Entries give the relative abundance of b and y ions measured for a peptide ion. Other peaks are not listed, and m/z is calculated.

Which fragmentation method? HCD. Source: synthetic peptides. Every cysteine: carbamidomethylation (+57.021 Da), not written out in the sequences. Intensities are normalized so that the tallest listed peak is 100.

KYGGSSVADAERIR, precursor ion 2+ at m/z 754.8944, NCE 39
175.119|93% <y1>
288.203|31% <y2>
292.166|24% <b2>
349.187|9% <b3>
406.208|3% <b4>
415.728|3% <y7^2>
444.304|36% <y3>
493.241|7% <b5>
508.778|5% <y9^2>
533.246|4% <b11^2>
552.294|9% <y10^2>
580.273|7% <b6>
580.805|10% <y11^2>
609.315|45% <y12^2>
644.384|100% <y5>
679.341|9% <b7>
690.847|43% <y13^2>
750.378|6% <b8>
759.411|15% <y6>
830.448|21% <y7>
865.405|21% <b9>
929.516|6% <y8>
1016.548|10% <y9>
1065.485|5% <b11>
1103.580|4% <y10>
1160.602|4% <y11>
1217.623|25% <y12>
1221.586|8% <b12>
1334.670|3% <b13>
1380.687|14% <y13>

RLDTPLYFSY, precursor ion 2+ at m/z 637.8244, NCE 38
182.081|64% <y1>
269.113|56% <y2>
270.192|2% <b2>
292.164|5% <b5^2>
348.706|1% <b6^2>
385.219|34% <b3>
416.182|2% <y3>
486.267|28% <b4>
583.320|3% <b5>
696.404|100% <b6>
859.467|96% <b7>
1006.536|17% <b8>
1093.568|5% <b9>

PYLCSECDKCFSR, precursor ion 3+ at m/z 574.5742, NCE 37
175.119|100% <y1>
261.123|63% <b2>
262.151|21% <y2>
374.207|16% <b3>
409.219|37% <y3>
486.705|16% <y7^2>
569.250|68% <y4>
594.742|17% <y9^2>
674.758|70% <y10^2>
697.345|70% <y5>
731.300|17% <y11^2>
812.372|31% <y6>
812.831|20% <y12^2>
972.403|50% <y7>
1101.445|43% <y8>
1188.477|78% <y9>
1348.508|31% <y10>

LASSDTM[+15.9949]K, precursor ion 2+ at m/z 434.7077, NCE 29
147.113|36% <y1>
185.128|58% <b2>
294.148|12% <y2>
395.196|21% <y3>
510.223|13% <y4>
597.255|19% <y5>
684.287|100% <y6>
755.324|55% <y7>

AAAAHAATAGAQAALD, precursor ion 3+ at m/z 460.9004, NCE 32
134.045|95% <y1>
143.081|72% <b2>
247.129|16% <y2>
247.130|16% <b6^2>
397.201|13% <b10^2>
432.720|34% <b11^2>
496.749|100% <b12^2>
532.268|69% <b13^2>
567.786|23% <b14^2>
619.810|83% <y14^2>
655.328|33% <y15^2>
992.491|19% <b12>

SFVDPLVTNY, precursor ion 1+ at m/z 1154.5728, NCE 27
235.108|12% <b2>
296.124|5% <y2>
334.176|5% <b3>
397.172|7% <y3>
449.203|21% <b4>
496.240|7% <y4>
546.256|15% <b5>
609.324|2% <y5>
659.340|56% <b6>
706.377|62% <y6>
758.408|100% <b7>
821.404|8% <y7>
859.456|24% <b8>
920.472|1% <y8>
973.499|6% <b9>

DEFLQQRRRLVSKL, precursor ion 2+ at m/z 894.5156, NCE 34
245.077|17% <b2>
260.197|5% <y2>
392.145|12% <b3>
514.346|7% <y8^2>
615.329|5% <b9^2>
715.482|10% <y6>
764.921|7% <b12^2>
772.481|34% <y12^2>
828.968|77% <b13^2>
837.002|100% <y13^2>
871.584|7% <y7>